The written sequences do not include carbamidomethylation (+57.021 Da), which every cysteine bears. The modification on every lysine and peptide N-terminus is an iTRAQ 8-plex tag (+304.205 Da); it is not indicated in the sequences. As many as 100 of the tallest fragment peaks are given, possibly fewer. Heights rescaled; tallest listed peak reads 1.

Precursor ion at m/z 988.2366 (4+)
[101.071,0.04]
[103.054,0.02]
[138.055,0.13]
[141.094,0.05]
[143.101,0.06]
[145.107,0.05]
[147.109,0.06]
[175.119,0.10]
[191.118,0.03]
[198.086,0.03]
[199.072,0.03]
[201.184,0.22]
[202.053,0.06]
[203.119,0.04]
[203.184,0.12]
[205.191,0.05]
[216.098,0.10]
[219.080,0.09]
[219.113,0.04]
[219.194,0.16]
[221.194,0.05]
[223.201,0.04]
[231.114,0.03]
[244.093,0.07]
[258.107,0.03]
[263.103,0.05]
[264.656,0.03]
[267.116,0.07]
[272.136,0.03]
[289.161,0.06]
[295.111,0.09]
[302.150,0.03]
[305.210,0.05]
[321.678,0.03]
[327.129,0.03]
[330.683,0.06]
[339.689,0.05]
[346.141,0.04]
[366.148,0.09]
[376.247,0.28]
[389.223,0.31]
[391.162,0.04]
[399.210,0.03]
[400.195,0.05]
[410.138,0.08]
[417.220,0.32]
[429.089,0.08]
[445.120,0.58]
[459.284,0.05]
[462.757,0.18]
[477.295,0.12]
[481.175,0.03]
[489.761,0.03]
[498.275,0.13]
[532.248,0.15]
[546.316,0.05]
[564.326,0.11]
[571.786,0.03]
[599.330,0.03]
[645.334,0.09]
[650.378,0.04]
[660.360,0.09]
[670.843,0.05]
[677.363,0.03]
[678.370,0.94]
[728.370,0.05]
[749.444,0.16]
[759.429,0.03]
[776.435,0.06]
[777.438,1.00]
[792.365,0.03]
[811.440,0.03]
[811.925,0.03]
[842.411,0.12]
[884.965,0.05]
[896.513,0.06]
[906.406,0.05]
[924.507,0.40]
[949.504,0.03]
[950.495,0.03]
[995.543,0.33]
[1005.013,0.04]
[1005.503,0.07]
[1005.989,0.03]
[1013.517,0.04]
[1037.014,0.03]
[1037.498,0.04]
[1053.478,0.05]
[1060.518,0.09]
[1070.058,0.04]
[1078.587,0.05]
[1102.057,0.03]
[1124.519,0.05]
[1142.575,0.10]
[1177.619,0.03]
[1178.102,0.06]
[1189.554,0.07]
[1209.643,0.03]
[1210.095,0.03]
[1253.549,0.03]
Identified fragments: 101.07 = Q immonium, 175.12 = y1, 191.12 = int. FA-CO, 198.09 = int. QS-H2O, 216.10 = int. QS, 219.08 = int. AM(ox), 219.11 = int. FA, 244.09 = int. DQ, 258.11 = int. QE, 263.10 = int. FD, 267.12 = int. M(ox)F-CO, 272.14 = y2-NH3, 289.16 = y2, 295.11 = int. M(ox)F, 305.21 = whole tag, 366.15 = int. FAM(ox), 376.25 = b1, 391.16 = int. FDQ, 399.21 = y3-H2O, 400.20 = y3-NH3, 410.14 = int. M(ox)FD, 417.22 = y3, 459.28 = b2-H2O, 477.30 = b2, 481.18 = int. AM(ox)FD, 532.25 = y4, 546.32 = b3-H2O, 564.33 = b3, 645.33 = y5, 650.38 = a4, 660.36 = b4-H2O, 678.37 = b4, 728.37 = y6-CH4SO, 749.44 = a5, 759.43 = b5-H2O, 777.44 = b5, 792.37 = y6, 842.41 = y7-CH4SO, 896.51 = a6, 906.41 = y7, 924.51 = b6, 995.54 = b7, 1037.01 = y14-NH3++, 1053.48 = y8, 1060.52 = y9-CH4SO, 1070.06 = y15-CH4SO++, 1078.59 = b8-CH4SO, 1102.06 = y15++, 1124.52 = y9, 1142.58 = b8, 1189.55 = y10-CH4SO, 1253.55 = y10
Candidate sequences:
1. ATSNVFAM(ox)FDQSQIQEFKEAFNM(ox)IDQNR [firm]
Modified residues: oxidation on M8 and oxidation on M23; Calculated mass: 3948.9236 Da; Precursor mass error: -1.6 ppm; Explained intensity: 64%; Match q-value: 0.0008

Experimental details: Organism: Rattus rattus. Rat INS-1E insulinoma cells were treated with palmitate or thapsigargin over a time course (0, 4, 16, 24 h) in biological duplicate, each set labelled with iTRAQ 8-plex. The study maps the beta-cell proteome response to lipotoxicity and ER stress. Sample conditions: material: INS-1E insulinoma cells; strain: INS-1E. Peptides were produced with trypsin as the protease. Instrument = LTQ Orbitrap Velos; fragmentation = HCD.